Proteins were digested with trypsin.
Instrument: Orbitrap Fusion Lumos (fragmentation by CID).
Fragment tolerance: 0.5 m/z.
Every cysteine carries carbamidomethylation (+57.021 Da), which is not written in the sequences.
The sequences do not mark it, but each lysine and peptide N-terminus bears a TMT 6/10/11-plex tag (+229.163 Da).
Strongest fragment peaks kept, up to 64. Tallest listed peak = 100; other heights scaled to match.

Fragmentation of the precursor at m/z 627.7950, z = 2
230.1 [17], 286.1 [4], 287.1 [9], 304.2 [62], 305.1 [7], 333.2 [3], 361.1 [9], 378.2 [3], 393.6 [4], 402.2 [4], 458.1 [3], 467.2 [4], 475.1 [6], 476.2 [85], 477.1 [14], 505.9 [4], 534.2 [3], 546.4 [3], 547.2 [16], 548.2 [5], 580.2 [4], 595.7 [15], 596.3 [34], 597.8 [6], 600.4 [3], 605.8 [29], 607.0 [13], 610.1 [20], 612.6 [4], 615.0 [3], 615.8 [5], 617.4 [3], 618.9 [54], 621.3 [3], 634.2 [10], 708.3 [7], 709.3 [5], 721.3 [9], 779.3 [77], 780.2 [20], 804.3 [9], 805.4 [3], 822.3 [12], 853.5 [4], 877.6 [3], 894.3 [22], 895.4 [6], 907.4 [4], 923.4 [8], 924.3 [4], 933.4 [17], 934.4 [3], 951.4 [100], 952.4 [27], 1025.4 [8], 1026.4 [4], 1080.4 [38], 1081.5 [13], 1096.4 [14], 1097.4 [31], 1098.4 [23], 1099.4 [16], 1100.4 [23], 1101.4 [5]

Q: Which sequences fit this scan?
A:
- MDASSTEER (99%)

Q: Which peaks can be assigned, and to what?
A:
| m/z | ion |
|---|---|
| 304.2 | y2 |
| 534.2 | y4 |
| 621.3 | y5 |
| 708.3 | y6 |
| 779.3 | y7 |
| 894.3 | y8 |
| 361.1 | b1 |
| 476.2 | b2 |
| 547.2 | b3 |
| 634.2 | b4 |
| 721.3 | b5 |
| 822.3 | b6 |
| 951.4 | b7 |
| 1080.4 | b8 |
| 286.1 | y2-H2O |
| 287.1 | y2-NH3 |
| 804.3 | b6-H2O |
| 933.4 | b7-H2O |
| 333.2 | a1 |
| 923.4 | a7 |
| 618.9 | parent-H2O²⁺ |
| 477.1 | b2 13C |
| 548.2 | b3 13C |
| 780.2 | y7 13C |
| 805.4 | b6-H2O 13C |
| 895.4 | y8 13C |
| 934.4 | b7-H2O 13C |
| 952.4 | b7 13C |
| 1081.5 | b8 13C |

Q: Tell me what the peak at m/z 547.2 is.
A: Ion b3 is the peak at m/z 547.2: the first 3 residues (MDA), charge 1+.

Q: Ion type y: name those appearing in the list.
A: y2, y4, y5, y6, y7 and y8.

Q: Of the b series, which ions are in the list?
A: b1, b2, b3, b4, b5, b6, b7 and b8.